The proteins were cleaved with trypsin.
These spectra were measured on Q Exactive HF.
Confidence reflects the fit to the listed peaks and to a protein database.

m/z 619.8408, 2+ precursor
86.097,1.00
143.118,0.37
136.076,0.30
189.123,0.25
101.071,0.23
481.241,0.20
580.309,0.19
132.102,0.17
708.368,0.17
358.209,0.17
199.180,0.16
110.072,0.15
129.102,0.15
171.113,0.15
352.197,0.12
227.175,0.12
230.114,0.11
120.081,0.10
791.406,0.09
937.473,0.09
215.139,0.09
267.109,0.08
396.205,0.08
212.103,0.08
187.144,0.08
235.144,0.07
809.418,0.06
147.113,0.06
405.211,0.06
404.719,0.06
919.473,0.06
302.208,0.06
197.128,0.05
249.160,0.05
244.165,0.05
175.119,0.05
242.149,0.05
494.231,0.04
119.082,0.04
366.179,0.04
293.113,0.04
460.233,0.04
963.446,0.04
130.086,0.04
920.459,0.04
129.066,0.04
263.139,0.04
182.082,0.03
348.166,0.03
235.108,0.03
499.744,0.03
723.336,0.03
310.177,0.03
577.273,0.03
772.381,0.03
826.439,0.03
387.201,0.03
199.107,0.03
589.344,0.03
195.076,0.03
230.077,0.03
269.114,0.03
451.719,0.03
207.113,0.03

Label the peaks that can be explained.
y1+ = 132.102, y2+ = 189.123, y3+ = 302.208, b2+ = 215.139, b3+ = 352.197, b4+ = 481.241, b5+ = 580.309, b6+ = 708.368, b7+ = 809.418, b7++ = 405.211, b8+ = 937.473, y2-H2O+ = 171.113, b2-H2O+ = 197.128, b7-H2O+ = 791.406, b7-H2O++ = 396.205, b8-H2O++ = 460.233, a2+ = 187.144, internal QT-H2O = 212.103, internal QT = 230.114, internal QL = 242.149, internal HE = 267.109, internal HEV-H2O = 348.166, internal HEV = 366.179, imm. L/I = 86.097, imm. Q = 101.071, imm. H = 110.072

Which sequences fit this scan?
1. TIHEVQTQLGI (0.99)